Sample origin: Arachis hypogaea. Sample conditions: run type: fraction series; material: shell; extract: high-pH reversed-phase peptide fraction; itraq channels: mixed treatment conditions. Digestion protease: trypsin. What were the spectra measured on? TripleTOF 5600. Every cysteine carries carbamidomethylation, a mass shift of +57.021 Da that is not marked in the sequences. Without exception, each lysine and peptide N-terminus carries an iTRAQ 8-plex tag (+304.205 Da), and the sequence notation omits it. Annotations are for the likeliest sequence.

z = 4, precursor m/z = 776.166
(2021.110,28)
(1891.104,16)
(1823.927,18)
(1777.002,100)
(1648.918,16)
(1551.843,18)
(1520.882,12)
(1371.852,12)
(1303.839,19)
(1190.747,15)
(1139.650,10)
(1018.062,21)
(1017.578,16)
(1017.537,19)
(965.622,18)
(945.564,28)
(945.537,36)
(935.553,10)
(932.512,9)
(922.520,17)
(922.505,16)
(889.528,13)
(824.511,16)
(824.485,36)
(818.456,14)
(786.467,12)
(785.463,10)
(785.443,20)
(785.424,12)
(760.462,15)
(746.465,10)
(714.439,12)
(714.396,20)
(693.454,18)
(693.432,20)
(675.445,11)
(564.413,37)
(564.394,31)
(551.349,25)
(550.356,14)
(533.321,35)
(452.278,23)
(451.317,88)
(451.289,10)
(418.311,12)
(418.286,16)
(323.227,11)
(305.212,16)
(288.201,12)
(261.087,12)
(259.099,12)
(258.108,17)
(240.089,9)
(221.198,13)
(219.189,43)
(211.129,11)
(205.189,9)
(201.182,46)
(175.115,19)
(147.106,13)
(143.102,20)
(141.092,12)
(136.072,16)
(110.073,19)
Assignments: y1 = 451.317 | y2 = 564.394 | y3 = 693.454 | y4 = 824.485 | b2 = 533.321 | b3 = 965.622 | b6 = 1190.747 | b7 = 1303.839 | b9²⁺ = 760.462 | b11 = 1777.002 | b12²⁺ = 945.537 | b13 = 2021.110 | y3-H2O = 675.445 | b5-H2O²⁺ = 551.349 | cleaved tag = 305.212
Hits:
1. IDKPGALSEQELMEQMELK: confident, 99%
Theoretical neutral mass: 3100.6916 Da | Intensity explained: 38% | Protein match: ADP-ribosylation factor-like protein (DS421_19g673460, A0A6B9VFE2) | Species: Arachis hypogaea | Neutral mass: 3100.635 Da | Residues whose order the peaks leave open: I1-D2, P4-A6, S8-E9, Q10-E11, E14-Q15